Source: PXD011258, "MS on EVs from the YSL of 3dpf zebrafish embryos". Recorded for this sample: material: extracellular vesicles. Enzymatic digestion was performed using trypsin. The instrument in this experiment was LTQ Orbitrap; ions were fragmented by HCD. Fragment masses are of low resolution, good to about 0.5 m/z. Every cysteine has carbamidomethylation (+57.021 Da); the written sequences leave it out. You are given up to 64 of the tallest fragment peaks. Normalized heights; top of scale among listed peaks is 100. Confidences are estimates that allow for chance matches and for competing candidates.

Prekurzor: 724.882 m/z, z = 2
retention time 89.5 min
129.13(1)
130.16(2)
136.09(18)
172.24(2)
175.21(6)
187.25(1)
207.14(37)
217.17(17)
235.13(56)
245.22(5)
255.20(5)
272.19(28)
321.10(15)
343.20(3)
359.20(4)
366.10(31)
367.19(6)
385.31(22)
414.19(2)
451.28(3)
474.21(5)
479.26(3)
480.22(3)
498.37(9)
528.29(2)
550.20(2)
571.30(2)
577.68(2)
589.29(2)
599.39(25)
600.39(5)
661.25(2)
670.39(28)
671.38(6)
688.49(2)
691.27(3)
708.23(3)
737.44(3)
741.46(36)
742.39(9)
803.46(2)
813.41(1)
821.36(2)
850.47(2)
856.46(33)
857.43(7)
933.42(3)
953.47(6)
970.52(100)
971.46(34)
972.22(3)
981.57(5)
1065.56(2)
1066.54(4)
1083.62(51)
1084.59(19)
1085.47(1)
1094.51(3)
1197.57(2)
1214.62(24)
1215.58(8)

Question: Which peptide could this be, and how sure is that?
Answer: AYMINDAATILPR
Estimated probability: 99%
Other contenders: none

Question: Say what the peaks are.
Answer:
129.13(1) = unknown
130.16(2) = unknown
136.09(18) = immonium Y
172.24(2) = unknown
175.21(6) = y1
187.25(1) = unknown
207.14(37) = a2
217.17(17) = b2-H2O
235.13(56) = b2
245.22(5) = unknown
255.20(5) = y2-NH3
272.19(28) = y2
321.10(15) = unknown
343.20(3) = unknown
359.20(4) = unknown
366.10(31) = b3
367.19(6) = unknown
385.31(22) = y3
414.19(2) = unknown
451.28(3) = a4
474.21(5) = unknown
479.26(3) = b4
480.22(3) = unknown
498.37(9) = y4
528.29(2) = unknown
550.20(2) = unknown
571.30(2) = unknown
577.68(2) = unknown
589.29(2) = unknown
599.39(25) = y5
600.39(5) = y5+i
661.25(2) = unknown
670.39(28) = y6
671.38(6) = y6+i
688.49(2) = unknown
691.27(3) = b6-NH3
708.23(3) = b6
737.44(3) = unknown
741.46(36) = y7
742.39(9) = y7+i
803.46(2) = unknown
813.41(1) = unknown
821.36(2) = unknown
850.47(2) = b8
856.46(33) = y8
857.43(7) = y8+i
933.42(3) = b9-H2O
953.47(6) = y9-NH3
970.52(100) = y9
971.46(34) = y9+i
972.22(3) = unknown
981.57(5) = unknown
1065.56(2) = y10-H2O
1066.54(4) = y10-NH3
1083.62(51) = y10
1084.59(19) = y10+i
1085.47(1) = unknown
1094.51(3) = unknown
1197.57(2) = unknown
1214.62(24) = y11
1215.58(8) = y11+i

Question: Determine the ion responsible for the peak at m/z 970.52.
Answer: The ion observed at m/z 970.52 is y9. It represents the last 9 residues (NDAATILPR), charge 1+.